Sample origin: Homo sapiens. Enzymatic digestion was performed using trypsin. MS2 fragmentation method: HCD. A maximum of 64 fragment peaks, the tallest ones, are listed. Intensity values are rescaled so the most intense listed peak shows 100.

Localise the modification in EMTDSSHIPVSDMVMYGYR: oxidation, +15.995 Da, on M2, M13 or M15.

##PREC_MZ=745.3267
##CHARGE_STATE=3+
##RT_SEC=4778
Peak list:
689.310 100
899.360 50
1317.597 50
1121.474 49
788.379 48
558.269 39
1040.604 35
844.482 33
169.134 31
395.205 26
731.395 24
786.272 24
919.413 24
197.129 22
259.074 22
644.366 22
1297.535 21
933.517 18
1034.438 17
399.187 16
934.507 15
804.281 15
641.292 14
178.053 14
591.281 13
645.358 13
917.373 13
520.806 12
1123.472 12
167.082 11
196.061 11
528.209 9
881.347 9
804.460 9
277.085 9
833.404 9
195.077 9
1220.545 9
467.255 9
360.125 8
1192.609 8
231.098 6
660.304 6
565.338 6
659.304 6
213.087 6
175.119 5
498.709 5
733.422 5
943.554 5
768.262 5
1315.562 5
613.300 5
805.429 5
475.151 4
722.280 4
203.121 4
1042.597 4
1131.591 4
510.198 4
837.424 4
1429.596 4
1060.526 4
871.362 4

The site is M2, that is, EM[Oxidation]TDSSHIPVSDMVMYGYR. A modification at M2 accounts for y7 at 919.413, y9 at 1121.474 and y11 at 1317.597, whereas one at M13 does not. What is seen for y5 at 689.310, y9 at 1121.474 and y11 at 1317.597 fits M2 and does not fit M15.

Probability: 0.99
Identified fragments: internal PV-28 (169.134), y1 (175.119), internal PV (197.129), b2-64 (213.087), b2-18 (259.074), b2 (277.085), b3-18 (360.125), y3 (395.205), internal PVSD (399.187), b4-18 (475.151), b9-18(2+) (498.709), y4 (558.269), y11(2+) (659.304), y5 (689.310), b7-18 (786.272), y6 (788.379), b7 (804.281), b8-18 (899.360), b8 (917.373), y7 (919.413), y8 (1034.438), y9 (1121.474), y10 (1220.545), b12-18 (1297.535), b12 (1315.562), y11 (1317.597)